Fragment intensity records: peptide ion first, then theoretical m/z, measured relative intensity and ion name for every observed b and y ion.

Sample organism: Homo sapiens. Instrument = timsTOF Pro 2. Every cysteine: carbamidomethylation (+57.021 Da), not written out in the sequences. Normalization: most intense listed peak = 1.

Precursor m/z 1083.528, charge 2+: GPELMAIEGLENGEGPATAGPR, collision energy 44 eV
(272.172 0.250) "y2"
(284.124 0.250) "b3"
(329.193 1.000) "y3"
(501.278 0.407) "y5"
(528.249 0.324) "b5"
(599.286 0.417) "b6"
(669.368 0.250) "y7"
(712.370 0.194) "b7"
(726.389 0.602) "y8"
(841.412 0.185) "b8"
(912.453 0.750) "y10"
(1026.496 0.417) "y11"
(1440.667 0.250) "b14"
(1454.687 0.454) "y15"

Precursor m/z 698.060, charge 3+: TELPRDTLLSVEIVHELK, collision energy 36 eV
(231.098 1.000) "b2"
(526.298 0.069) "y4"
(625.367 0.485) "y5"
(738.451 0.492) "y6"
(813.410 0.454) "b7"
(926.494 0.516) "b8"
(931.541 0.584) "y16 2+"
(966.562 0.308) "y8"
(996.062 0.277) "y17 2+"
(1039.578 0.646) "b9"
(1053.594 0.523) "y9"
(1126.610 0.346) "b10"
(1354.721 0.185) "b12"

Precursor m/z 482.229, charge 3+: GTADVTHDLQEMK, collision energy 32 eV
(450.716 0.851) "y7 2+"
(501.240 1.000) "y8 2+"
(648.339 0.586) "y5"
(682.315 0.712) "b7"
(694.330 0.506) "y12 2+"
(763.365 0.368) "y6"
(797.342 0.517) "b8"
(900.424 0.379) "y7"
(1001.472 0.356) "y8"
(1038.485 0.540) "b10"

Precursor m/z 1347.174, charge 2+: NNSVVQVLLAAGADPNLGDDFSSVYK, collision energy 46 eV
(310.176 0.483) "y2"
(415.194 0.730) "b4"
(496.277 0.483) "y4"
(642.321 0.618) "b6"
(730.377 0.573) "y6"
(741.389 0.787) "b7"
(845.404 0.416) "y7"
(854.473 0.236) "b8"
(967.557 0.270) "b9"
(1038.594 0.775) "b10"
(1109.631 0.236) "b11"
(1341.632 0.416) "y12"
(1352.717 0.236) "b14"
(1456.659 0.281) "y13"
(1527.696 0.461) "y14"
(1584.718 1.000) "y15"
(1655.755 0.461) "y16"
(1676.897 0.832) "b17"

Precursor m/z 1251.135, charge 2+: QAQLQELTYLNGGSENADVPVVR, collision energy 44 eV
(274.187 0.865) "y2"
(328.162 1.000) "b3"
(470.309 0.686) "y4"
(684.404 0.641) "y6"
(698.347 0.517) "b6"
(755.441 0.236) "y7"
(1075.542 0.697) "b9"
(1426.729 0.348) "y14"
(1589.792 0.337) "y15"

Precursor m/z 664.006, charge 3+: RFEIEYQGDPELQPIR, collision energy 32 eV
(304.177 0.302) "b2"
(385.256 0.762) "y3"
(426.751 0.577) "y7 2+"
(433.219 0.481) "b3"
(512.248 0.217) "b8 2+"
(513.314 0.238) "y4"
(546.303 0.545) "b4"
(626.398 0.254) "y5"
(658.336 0.556) "y11 2+"
(675.346 1.000) "b5"
(682.810 0.593) "b11 2+"
(755.441 0.275) "y6"
(838.409 0.275) "b6"
(852.494 0.704) "y7"
(967.521 0.312) "y8"
(1023.489 0.323) "b8"
(1024.542 0.296) "y9"
(1138.516 0.212) "b9"
(1152.601 0.048) "y10"
(1364.612 0.175) "b11"

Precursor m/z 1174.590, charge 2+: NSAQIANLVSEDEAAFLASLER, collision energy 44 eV
(202.082 1.000) "b2"
(273.119 0.638) "b3"
(401.178 0.870) "b4"
(504.278 0.442) "y4"
(514.262 0.159) "b5"
(575.315 0.377) "y5"
(688.399 0.188) "y6"
(812.426 0.406) "b8"
(906.504 0.130) "y8"
(911.495 0.420) "b9"
(998.527 0.145) "b10"
(1221.611 0.196) "y11"
(1350.654 0.210) "y12"
(1437.686 0.232) "y13"
(1649.838 0.225) "y15"

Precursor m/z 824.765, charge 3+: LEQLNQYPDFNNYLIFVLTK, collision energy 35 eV
(360.736 1.000) "y6 2+"
(361.245 0.703) "y3"
(371.193 0.584) "b3"
(460.313 0.517) "y4"
(484.277 0.407) "b4"
(598.320 0.466) "b5"
(607.381 0.153) "y5"
(720.465 0.873) "y6"
(726.378 0.212) "b6"
(792.427 0.932) "y13 2+"
(833.549 0.602) "y7"
(873.959 0.584) "y14 2+"
(889.441 0.449) "b7"
(996.613 0.559) "y8"
(1051.552 0.373) "y17 2+"
(1101.521 0.568) "b9"
(1110.656 0.203) "y9"
(1486.794 0.280) "y12"
(1583.847 0.551) "y13"

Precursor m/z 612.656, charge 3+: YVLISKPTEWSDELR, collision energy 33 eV
(263.139 0.614) "b2"
(288.203 1.000) "y2"
(417.246 0.675) "y3"
(566.767 0.723) "y9 2+"
(730.873 0.795) "y12 2+"
(787.415 0.940) "y13 2+"
(805.384 0.289) "y6"
(1035.474 0.133) "y8"
(1132.527 0.663) "y9"

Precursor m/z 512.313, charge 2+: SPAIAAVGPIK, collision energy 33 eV
(256.129 0.503) "b3"
(414.271 1.000) "y4"
(440.250 0.456) "b5"
(511.287 0.356) "b6"
(513.340 0.685) "y5"
(584.377 0.624) "y6"
(610.356 0.456) "b7"
(655.414 0.409) "y7"
(768.498 0.665) "y8"
(839.535 0.933) "y9"
(936.588 0.369) "y10"

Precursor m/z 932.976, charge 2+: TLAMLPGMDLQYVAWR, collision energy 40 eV
(286.176 0.509) "b3"
(361.198 0.472) "y2"
(417.217 0.688) "b4"
(432.235 1.000) "y3"
(530.301 0.604) "b5"
(531.304 0.481) "y4"
(627.353 0.651) "b6"
(815.415 0.236) "b8"
(822.426 0.434) "y6"
(1050.537 0.226) "y8"
(1335.651 0.547) "y11"
(1448.735 0.462) "y12"
(1650.813 0.321) "y14"

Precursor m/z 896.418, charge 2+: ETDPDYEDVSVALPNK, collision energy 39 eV
(346.124 0.768) "b3"
(358.208 1.000) "y3"
(471.293 0.402) "y4"
(542.330 0.732) "y5"
(641.398 0.080) "y6"
(721.268 0.464) "b6"
(728.430 0.330) "y7"
(827.499 0.482) "y8"
(850.310 0.357) "b7"
(942.525 0.562) "y9"
(1064.406 0.080) "b9"
(1071.568 0.536) "y10"
(1434.627 0.339) "b13"
(1446.711 0.348) "y13"

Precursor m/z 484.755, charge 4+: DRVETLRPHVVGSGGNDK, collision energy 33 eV
(262.140 0.620) "y2"
(272.135 0.806) "b2"
(301.151 0.634) "b5 2+"
(433.204 0.485) "y4"
(484.270 0.873) "b8 2+"
(500.246 0.396) "b4"
(552.799 1.000) "b9 2+"
(577.258 0.836) "y6"
(601.294 0.545) "b5"
(634.279 0.642) "y7"
(680.378 0.067) "b12 2+"
(714.378 0.284) "b6"
(733.348 0.164) "y8"
(832.416 0.336) "y9"
(967.532 0.209) "b8"

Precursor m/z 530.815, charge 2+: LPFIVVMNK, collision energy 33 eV
(261.156 1.000) "y2"
(358.213 0.439) "b3"
(392.196 0.274) "y3"
(471.297 0.338) "b4"
(491.265 0.739) "y4"
(590.333 0.630) "y5"
(703.417 0.644) "y6"
(800.474 0.344) "b7"
(850.486 0.185) "y7"
(914.517 0.268) "b8"